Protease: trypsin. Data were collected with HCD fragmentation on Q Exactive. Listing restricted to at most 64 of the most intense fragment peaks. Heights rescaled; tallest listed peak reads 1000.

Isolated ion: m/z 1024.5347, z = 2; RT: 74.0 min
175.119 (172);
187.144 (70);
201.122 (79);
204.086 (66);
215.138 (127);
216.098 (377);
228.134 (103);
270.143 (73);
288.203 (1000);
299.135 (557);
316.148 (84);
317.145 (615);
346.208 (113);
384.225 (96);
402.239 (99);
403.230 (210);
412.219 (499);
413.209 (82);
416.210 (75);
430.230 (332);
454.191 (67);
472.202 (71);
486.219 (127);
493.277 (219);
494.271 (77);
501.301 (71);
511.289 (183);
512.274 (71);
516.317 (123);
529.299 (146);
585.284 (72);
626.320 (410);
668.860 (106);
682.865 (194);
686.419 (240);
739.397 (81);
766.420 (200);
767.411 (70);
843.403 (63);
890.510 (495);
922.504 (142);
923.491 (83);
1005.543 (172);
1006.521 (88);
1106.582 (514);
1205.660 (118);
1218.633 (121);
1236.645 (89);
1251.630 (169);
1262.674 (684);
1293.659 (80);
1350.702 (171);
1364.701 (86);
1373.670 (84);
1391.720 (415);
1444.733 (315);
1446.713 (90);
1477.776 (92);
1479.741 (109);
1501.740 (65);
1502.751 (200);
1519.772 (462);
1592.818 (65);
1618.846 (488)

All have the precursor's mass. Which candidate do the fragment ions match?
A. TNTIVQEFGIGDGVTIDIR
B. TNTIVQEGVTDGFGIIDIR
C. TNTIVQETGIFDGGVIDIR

TNTIVQEGVTDGFGIIDIR, listed as B. b and y ions with a match: 12 for A, 17 for B and 12 for C.

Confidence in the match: confident
Annotation: 175.12 = y1; 288.20 = y2; 403.23 = y3; 516.32 = y4; 686.42 = y6; 890.51 = y8; 1005.54 = y9; 1106.58 = y10; 1205.66 = y11; 1262.67 = y12; 1391.72 = y13; 1519.77 = y14; 1618.85 = y15; 216.10 = b2; 317.15 = b3; 430.23 = b4; 529.30 = b5; 494.27 = y9-18(2+); 1502.75 = y14-17; 299.14 = b3-18; 412.22 = b4-18; 511.29 = b5-18; 512.27 = b5-17; 501.30 = a5; 187.14 = TI-28 internal; 201.12 = VT internal; 215.14 = TI internal; 228.13 = VQ internal; 316.15 = VTD internal